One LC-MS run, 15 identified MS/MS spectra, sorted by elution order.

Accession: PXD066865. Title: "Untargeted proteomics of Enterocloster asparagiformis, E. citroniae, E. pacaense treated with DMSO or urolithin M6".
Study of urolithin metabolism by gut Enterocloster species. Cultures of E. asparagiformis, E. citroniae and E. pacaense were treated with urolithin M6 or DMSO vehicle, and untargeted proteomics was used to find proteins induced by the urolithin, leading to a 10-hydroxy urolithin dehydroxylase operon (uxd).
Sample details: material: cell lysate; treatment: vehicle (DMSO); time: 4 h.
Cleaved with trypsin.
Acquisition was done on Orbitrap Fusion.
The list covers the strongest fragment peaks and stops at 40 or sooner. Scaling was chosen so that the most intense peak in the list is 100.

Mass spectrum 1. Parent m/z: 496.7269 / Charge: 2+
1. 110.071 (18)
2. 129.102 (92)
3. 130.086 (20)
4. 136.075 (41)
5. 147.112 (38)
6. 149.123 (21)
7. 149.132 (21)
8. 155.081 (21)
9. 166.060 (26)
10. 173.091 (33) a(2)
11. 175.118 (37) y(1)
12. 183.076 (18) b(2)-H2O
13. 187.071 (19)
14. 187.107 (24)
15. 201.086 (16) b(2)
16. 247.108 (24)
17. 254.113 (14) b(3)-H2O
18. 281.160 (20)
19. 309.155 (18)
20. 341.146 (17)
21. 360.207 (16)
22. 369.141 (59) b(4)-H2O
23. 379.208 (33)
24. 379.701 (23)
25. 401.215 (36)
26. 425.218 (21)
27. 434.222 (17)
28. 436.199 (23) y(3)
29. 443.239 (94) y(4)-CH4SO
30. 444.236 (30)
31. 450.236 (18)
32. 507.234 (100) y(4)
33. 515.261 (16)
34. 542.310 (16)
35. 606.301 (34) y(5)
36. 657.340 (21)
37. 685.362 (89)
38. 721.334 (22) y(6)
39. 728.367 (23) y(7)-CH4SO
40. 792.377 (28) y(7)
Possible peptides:
1. EAADVANM(ox)R	confident
Monoisotopic mass: 991.4393 Da | Taxon: [Clostridium] asparagiforme | Precursor neutral mass: 991.439 Da | Stretches of unproven order: E1-A2, N7-M8

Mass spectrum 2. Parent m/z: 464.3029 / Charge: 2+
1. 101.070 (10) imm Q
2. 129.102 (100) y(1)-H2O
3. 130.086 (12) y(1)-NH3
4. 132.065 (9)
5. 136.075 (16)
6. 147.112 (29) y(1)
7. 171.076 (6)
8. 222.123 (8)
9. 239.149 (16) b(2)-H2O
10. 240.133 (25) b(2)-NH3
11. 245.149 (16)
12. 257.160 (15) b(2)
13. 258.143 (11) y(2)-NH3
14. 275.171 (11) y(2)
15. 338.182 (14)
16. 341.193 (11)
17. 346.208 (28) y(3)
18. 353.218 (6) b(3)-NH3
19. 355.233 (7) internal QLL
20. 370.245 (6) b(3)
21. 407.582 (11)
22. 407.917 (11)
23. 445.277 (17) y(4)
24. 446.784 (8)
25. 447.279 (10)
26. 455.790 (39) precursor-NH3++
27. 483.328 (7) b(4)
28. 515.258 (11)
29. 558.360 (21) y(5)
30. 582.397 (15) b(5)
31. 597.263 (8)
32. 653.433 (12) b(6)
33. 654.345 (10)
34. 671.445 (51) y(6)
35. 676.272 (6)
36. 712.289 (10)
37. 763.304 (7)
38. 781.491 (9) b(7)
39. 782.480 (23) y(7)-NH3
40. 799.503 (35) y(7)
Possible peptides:
1. KQLLVAQK	confident
Monoisotopic mass: 926.5913 Da | Precursor neutral mass: 926.591 Da | Stretches of unproven order: none

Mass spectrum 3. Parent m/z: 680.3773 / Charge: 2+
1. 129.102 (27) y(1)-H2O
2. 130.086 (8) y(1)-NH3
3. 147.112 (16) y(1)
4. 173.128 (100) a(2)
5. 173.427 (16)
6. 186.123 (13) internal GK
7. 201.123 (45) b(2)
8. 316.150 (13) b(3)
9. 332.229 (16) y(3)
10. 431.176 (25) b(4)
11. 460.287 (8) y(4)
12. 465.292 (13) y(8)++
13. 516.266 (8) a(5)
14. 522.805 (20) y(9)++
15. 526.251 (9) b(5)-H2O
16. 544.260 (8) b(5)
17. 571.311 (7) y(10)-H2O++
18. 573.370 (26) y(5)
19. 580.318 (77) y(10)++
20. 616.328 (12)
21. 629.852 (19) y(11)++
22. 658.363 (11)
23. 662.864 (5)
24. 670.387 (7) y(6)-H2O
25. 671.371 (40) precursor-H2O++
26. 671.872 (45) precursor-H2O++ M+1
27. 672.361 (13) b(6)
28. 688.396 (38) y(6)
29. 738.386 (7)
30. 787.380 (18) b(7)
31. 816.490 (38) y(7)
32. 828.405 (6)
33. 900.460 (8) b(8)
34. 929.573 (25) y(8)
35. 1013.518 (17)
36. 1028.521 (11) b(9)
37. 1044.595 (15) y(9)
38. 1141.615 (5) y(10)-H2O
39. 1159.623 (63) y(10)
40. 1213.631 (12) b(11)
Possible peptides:
1. TVDDLKDLQGKK	confident
Monoisotopic mass: 1358.7405 Da | Precursor neutral mass: 1358.740 Da | Stretches of unproven order: G10-K11

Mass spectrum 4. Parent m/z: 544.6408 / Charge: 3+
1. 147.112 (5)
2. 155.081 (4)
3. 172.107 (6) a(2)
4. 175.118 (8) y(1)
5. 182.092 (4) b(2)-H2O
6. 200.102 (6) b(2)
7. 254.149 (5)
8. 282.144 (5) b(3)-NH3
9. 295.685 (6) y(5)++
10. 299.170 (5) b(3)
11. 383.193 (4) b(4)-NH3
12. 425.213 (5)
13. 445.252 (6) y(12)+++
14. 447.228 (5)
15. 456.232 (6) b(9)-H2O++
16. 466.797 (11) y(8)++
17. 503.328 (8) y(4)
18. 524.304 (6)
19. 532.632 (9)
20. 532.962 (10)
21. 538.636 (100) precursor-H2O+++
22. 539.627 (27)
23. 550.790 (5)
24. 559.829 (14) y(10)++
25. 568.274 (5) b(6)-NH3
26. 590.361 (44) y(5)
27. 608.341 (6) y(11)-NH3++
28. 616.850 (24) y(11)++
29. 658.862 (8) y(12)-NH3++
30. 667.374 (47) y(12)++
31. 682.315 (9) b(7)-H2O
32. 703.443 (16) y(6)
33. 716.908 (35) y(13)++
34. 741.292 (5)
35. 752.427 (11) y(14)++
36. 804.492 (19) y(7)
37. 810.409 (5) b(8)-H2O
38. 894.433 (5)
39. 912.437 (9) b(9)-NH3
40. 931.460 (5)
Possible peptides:
1. QAVTNADKTISSIKR	confident
Monoisotopic mass: 1630.9002 Da | Precursor neutral mass: 1630.901 Da | Stretches of unproven order: A6-D7, S12-K14

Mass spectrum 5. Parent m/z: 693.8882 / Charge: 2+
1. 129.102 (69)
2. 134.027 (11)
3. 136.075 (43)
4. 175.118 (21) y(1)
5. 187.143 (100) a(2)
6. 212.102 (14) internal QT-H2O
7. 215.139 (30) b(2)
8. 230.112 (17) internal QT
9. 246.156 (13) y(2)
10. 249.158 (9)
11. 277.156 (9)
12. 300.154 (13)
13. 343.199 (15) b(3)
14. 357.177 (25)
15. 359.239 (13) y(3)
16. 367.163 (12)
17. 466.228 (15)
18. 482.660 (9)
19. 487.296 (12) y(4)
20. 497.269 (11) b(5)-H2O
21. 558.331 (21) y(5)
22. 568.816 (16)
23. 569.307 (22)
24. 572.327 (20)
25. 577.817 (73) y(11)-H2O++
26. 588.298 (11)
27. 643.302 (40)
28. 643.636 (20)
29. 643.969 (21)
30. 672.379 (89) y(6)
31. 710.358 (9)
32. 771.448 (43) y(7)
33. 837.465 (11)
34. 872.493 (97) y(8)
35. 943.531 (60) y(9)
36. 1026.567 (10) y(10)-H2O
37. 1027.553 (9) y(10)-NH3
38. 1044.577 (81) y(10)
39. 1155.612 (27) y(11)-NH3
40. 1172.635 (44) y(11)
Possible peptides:
1. TIQTATVNAQIAR	confident
Monoisotopic mass: 1385.7627 Da | Precursor neutral mass: 1385.762 Da | Stretches of unproven order: T1-I2

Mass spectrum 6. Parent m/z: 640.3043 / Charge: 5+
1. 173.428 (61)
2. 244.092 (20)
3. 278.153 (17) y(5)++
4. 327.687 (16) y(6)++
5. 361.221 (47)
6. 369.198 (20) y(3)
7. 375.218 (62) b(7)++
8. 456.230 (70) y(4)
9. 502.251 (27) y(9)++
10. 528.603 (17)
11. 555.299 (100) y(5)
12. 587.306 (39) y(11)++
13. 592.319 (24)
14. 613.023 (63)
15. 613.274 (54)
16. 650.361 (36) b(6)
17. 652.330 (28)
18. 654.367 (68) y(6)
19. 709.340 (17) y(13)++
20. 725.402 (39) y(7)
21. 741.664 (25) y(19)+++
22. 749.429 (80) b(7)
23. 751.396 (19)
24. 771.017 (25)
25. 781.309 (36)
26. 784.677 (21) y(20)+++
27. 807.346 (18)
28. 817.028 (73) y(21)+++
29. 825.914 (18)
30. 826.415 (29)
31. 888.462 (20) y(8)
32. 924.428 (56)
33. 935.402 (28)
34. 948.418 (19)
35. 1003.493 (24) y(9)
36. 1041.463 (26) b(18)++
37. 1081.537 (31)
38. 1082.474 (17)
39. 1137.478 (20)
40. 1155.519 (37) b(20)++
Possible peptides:
1. GVHKVEVPESWKNC[+58.0055]EDEGLDYAVVSHGR	fairly confident
Taxon: Enterocloster citroniae | Precursor neutral mass: 3196.485 Da

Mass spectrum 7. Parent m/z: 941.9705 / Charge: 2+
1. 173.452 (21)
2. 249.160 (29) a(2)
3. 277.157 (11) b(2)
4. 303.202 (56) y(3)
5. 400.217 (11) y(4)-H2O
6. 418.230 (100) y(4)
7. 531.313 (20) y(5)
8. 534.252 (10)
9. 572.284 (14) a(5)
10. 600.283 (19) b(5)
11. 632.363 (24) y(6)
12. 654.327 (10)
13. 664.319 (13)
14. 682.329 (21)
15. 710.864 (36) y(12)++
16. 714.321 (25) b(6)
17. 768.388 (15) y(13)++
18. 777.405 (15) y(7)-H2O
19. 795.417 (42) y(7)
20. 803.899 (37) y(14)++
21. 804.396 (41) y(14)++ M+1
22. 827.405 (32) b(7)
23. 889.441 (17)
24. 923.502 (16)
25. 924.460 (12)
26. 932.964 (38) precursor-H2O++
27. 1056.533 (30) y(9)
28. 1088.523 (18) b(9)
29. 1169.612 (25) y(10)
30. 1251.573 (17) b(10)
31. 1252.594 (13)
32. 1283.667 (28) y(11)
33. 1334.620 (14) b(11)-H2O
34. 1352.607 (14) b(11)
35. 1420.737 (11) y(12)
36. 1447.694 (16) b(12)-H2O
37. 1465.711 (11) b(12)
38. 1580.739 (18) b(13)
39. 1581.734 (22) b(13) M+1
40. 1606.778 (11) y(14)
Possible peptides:
1. YIADHNINFYTIDGVK	confident
Monoisotopic mass: 1881.9261 Da | Taxon: Enterocloster hominis | Precursor neutral mass: 1881.926 Da | Stretches of unproven order: Y1-I2, N8-F9, G14-K16

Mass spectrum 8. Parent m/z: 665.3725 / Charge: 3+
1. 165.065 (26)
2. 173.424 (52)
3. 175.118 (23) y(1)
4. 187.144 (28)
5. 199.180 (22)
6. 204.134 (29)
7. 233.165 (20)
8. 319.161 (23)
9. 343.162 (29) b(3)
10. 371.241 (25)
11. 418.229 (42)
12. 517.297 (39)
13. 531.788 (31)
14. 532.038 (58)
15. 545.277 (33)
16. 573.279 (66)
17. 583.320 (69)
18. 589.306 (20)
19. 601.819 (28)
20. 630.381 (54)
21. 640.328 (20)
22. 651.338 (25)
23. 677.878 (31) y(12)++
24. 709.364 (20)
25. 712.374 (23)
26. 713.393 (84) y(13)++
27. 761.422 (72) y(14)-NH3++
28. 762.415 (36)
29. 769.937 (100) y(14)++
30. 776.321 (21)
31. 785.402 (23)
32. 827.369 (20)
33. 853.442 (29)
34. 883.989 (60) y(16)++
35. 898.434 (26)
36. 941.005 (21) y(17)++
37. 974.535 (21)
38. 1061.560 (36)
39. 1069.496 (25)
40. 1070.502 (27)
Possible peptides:
1. LNDILAANTGRPIEVIER	fairly confident
Monoisotopic mass: 1993.0956 Da | Precursor neutral mass: 1993.096 Da | Stretches of unproven order: A7-E17

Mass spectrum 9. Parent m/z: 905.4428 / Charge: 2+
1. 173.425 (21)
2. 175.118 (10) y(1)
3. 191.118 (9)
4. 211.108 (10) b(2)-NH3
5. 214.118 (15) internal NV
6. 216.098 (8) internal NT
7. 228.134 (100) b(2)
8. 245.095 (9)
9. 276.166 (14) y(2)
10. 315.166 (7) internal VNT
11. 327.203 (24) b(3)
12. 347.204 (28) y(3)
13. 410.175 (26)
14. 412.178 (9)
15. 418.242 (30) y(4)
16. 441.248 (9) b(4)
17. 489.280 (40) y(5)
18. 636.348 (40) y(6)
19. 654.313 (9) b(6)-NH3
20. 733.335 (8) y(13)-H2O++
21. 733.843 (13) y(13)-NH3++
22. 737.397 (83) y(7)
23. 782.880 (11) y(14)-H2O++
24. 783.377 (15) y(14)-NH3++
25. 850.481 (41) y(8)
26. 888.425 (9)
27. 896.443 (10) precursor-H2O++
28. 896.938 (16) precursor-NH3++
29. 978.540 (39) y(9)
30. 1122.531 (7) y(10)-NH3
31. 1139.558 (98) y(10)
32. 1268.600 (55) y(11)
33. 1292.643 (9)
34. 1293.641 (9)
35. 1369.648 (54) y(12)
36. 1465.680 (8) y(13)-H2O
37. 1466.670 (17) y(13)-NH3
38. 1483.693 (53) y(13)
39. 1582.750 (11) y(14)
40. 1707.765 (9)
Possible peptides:
1. INVNTEC[+58.0055]QLTFAAATR	fairly confident
Precursor neutral mass: 1808.871 Da

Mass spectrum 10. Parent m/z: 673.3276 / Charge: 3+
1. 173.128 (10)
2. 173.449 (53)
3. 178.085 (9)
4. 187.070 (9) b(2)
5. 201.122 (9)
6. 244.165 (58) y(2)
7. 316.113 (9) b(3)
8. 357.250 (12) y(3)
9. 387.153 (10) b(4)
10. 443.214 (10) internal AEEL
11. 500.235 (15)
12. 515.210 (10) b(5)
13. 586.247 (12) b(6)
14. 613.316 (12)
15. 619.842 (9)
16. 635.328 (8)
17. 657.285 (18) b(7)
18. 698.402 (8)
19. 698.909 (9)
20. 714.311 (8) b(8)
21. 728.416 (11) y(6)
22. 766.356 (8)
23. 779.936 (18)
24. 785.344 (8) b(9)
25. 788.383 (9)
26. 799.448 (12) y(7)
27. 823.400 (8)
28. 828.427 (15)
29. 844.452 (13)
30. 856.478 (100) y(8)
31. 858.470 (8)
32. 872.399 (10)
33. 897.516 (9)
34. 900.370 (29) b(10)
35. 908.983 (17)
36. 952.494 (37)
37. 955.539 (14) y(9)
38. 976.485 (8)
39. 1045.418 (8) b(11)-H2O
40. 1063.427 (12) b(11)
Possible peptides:
1. ADEAQAAGADYVGAEELIPK	confident
Monoisotopic mass: 2016.9640 Da | Taxon: [Clostridium] asparagiforme | Precursor neutral mass: 2016.961 Da | Stretches of unproven order: A1-D2, E15-L17, P19-K20

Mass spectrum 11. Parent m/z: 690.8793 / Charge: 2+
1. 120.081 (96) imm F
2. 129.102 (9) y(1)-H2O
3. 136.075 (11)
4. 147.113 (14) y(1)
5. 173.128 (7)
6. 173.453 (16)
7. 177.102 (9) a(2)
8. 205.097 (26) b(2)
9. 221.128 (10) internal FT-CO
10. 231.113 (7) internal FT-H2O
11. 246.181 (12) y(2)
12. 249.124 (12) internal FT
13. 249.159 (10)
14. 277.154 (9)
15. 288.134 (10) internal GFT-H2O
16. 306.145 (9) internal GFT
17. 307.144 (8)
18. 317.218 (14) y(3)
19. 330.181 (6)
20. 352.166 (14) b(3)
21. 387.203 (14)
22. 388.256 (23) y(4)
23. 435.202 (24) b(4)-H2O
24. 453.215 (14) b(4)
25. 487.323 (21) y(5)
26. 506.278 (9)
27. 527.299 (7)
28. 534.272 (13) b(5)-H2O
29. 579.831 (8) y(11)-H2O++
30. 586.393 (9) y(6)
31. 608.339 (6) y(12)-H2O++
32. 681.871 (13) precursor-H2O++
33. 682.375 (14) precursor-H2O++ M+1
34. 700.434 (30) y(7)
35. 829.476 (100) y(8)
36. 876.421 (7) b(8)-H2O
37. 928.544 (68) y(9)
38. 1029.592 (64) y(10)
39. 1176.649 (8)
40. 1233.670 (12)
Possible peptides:
1. FGFTVENVVAAVK	confident
Monoisotopic mass: 1379.7449 Da | Taxon: Enterocloster citroniae | Precursor neutral mass: 1379.744 Da | Stretches of unproven order: F1-G2

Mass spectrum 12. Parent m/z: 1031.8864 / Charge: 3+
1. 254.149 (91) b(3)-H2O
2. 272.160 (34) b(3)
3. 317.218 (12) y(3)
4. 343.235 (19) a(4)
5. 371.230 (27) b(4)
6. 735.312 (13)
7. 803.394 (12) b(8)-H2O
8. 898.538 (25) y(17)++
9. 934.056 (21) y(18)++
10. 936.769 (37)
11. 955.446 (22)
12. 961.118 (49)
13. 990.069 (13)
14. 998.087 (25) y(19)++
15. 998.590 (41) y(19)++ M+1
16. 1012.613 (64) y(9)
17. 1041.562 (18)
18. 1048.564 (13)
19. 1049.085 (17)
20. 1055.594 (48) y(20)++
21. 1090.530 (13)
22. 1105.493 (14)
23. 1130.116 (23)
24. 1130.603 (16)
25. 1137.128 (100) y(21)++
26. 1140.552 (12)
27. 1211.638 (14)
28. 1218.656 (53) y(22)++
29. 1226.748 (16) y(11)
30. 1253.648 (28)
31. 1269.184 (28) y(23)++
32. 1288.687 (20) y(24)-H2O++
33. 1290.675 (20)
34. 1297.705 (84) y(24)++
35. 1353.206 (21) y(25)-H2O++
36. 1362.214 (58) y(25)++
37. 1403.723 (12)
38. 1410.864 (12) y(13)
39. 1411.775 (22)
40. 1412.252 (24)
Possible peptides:
1. ASIVEGTYYDQAGTQVIATIPSREILLGK	confident
Monoisotopic mass: 3092.6394 Da | Taxon: Enterocloster hominis | Precursor neutral mass: 3092.637 Da | Stretches of unproven order: A1-I3, G13-V16, I17-A18, T19-I20, P21-L26, L27-K29

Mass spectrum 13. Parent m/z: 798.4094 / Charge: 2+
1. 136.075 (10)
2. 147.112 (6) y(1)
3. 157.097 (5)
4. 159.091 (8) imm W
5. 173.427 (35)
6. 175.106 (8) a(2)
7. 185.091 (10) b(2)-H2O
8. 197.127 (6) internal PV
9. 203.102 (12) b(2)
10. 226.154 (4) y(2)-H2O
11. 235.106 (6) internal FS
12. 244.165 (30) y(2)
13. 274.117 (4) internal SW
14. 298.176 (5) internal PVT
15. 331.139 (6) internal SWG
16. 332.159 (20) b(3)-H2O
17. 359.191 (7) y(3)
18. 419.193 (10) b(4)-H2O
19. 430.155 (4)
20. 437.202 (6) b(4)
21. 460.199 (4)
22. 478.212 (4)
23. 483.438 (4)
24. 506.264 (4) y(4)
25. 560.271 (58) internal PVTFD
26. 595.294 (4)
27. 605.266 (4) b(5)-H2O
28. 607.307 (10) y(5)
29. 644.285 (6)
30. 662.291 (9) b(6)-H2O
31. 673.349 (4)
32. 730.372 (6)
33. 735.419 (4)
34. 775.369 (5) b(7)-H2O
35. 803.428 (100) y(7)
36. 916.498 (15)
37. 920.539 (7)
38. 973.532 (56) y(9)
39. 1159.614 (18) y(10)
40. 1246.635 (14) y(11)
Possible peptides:
1. TTFSWGIPVTFDPK	confident
Monoisotopic mass: 1594.8031 Da | Taxon: [Clostridium] asparagiforme | Precursor neutral mass: 1594.804 Da | Stretches of unproven order: G6-I7, P8-V9

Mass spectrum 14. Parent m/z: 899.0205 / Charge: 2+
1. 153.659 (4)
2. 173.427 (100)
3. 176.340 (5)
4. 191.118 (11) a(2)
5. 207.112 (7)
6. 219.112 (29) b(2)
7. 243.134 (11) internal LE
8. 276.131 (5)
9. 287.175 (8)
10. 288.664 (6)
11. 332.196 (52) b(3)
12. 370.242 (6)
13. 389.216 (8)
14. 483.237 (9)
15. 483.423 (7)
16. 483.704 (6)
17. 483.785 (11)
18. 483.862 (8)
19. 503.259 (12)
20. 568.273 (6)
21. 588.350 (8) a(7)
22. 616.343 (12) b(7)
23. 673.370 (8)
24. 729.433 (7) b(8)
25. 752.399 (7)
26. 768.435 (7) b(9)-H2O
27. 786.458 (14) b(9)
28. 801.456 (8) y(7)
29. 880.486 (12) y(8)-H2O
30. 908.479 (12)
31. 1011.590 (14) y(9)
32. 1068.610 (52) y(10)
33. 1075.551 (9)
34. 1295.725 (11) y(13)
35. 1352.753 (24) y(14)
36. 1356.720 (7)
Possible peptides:
1. AFLIGGGIGIPPMLELAK	fairly confident
Monoisotopic mass: 1796.0270 Da | Precursor neutral mass: 1796.026 Da | Stretches of unproven order: A1-F2, I10-P11, P12-K18

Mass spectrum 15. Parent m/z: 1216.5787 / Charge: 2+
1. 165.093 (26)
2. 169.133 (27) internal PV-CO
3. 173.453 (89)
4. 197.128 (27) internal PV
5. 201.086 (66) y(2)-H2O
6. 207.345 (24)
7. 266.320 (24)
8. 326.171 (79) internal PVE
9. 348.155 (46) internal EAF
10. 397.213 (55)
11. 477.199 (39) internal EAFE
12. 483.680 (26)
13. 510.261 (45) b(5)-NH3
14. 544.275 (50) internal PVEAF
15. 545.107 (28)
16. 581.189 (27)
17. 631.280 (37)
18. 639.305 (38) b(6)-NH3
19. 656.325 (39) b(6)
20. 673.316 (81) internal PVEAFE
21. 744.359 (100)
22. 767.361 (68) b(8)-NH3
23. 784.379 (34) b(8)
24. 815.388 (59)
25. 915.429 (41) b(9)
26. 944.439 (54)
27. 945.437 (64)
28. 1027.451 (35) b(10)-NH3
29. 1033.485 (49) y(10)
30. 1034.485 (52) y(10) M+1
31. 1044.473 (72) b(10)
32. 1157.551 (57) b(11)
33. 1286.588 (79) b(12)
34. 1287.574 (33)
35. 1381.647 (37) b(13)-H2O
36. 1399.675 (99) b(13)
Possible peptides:
1. QGEVLEGAMEIEIPVEAFEAAEA	fairly confident
Monoisotopic mass: 2431.1465 Da | Taxon: [Clostridium] asparagiforme | Precursor neutral mass: 2431.143 Da | Stretches of unproven order: Q1-E6, G7-A8, P14-A23